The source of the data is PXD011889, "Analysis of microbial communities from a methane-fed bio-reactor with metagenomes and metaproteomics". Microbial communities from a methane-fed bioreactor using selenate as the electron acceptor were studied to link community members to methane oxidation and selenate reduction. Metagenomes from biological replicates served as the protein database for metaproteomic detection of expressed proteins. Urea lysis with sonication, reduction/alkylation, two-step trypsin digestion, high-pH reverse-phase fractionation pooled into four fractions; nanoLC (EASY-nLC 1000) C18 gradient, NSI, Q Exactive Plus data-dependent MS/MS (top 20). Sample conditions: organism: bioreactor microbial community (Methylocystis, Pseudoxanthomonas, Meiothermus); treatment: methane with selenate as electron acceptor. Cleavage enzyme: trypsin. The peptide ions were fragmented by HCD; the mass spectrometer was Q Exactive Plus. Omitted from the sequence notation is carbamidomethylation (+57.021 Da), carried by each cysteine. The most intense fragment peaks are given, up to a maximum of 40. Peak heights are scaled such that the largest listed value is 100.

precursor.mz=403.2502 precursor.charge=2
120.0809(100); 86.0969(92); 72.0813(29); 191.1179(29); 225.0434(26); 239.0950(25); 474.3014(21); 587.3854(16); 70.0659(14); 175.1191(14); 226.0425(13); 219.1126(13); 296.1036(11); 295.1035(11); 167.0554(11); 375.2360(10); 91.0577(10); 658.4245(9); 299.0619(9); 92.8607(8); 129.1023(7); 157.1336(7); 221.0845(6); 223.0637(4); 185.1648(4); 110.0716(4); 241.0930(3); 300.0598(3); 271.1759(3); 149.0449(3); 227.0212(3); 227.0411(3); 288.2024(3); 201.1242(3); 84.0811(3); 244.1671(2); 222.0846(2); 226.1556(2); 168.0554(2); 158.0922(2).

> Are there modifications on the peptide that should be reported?
None to report.

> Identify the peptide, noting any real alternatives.
FAIVSIR
Chance of being right: 99%

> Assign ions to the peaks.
{"imm V": 72.0813, "imm L/I": 86.0969, "imm F": 120.0809, "y1-NH3": 158.0922, "y1": 175.1191, "a2": 191.1179, "internal SI": 201.1242, "b2": 219.1126, "y2-NH3": 271.1759, "y2": 288.2024, "y3": 375.2360, "y4": 474.3014, "y5": 587.3854, "y6": 658.4245}